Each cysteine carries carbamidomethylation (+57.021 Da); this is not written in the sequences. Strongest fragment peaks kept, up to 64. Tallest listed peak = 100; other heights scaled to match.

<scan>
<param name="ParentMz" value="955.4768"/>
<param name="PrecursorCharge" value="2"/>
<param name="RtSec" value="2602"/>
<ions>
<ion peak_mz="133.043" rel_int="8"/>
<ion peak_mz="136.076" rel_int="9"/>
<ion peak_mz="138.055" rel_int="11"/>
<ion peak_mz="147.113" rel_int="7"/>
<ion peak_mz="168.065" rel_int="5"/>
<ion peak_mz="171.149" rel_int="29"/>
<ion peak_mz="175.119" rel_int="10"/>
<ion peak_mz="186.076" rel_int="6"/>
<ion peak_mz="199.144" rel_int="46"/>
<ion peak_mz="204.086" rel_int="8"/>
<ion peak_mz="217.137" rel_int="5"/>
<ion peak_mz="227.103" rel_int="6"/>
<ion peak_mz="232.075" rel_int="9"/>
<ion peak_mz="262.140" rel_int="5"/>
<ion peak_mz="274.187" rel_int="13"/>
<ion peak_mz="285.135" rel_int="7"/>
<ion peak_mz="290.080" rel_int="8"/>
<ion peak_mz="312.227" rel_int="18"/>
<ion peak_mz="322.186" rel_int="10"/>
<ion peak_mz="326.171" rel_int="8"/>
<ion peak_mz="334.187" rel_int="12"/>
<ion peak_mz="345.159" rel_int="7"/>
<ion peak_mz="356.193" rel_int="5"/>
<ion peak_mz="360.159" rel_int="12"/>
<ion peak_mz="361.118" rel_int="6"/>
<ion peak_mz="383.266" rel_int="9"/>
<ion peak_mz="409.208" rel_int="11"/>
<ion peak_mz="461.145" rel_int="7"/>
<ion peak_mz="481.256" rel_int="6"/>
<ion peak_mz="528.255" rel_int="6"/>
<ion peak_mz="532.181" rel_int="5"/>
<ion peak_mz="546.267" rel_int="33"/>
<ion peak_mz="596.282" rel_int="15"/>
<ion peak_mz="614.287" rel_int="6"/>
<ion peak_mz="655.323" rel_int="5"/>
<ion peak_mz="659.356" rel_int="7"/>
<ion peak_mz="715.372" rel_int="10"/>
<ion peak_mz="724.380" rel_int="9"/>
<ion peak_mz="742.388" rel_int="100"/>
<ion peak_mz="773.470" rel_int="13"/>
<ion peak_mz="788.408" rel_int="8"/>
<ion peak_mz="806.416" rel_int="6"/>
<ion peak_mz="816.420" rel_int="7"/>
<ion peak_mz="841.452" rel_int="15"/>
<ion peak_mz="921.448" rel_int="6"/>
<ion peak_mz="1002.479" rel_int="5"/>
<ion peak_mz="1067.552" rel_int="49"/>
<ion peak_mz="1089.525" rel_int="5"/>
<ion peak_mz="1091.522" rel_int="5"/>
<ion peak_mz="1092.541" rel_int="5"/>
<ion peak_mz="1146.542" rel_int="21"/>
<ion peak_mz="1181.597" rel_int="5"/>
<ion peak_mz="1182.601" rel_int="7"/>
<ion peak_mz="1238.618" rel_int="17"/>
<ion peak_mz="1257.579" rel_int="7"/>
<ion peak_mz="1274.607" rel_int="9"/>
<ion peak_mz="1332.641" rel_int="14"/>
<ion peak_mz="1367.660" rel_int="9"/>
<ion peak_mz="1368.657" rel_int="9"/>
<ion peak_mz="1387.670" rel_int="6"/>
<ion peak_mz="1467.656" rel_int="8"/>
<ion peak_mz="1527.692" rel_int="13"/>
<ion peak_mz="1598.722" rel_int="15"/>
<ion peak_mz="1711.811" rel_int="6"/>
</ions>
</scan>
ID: VVIACEGNPEVPVHFDK
Conf.: near certain
PTMs: only the fixed ones | Formula: C85H132N22O26S | Monoisotopic mass: 1908.9404 Da | Mass error: -0.7 ppm | Intensity explained: 68% | Residues the ladder does not order: P9-E10, P12-V13
Fragment matches:
133.04: imm C(cam)
147.11: y1
171.15: a2
199.14: b2
227.10: int. PE
232.08: int. AC
262.14: y2
285.14: int. HF
290.08: int. CE
312.23: b3
326.17: int. PEV
334.19: int. PVH
345.16: int. IAC
361.12: int. ACE
383.27: b4
409.21: y3
461.15: int. CEGN
481.26: int. PVHF
528.26: y4-H2O
546.27: y4
596.28: int. PVHFD
659.36: int. PEVPVH
724.38: y6-H2O
742.39: y6
841.45: y7
1067.55: y9
1181.60: y10
1182.60: y10 iso1
1238.62: y11
1367.66: y12
1368.66: y12 iso1
1527.69: y13
1598.72: y14
1711.81: y15

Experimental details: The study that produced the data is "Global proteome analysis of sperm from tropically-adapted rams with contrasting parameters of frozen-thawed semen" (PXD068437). Sample organism: Ovis aries. The peptides result from digestion with trypsin. Data were collected on Q Exactive Plus.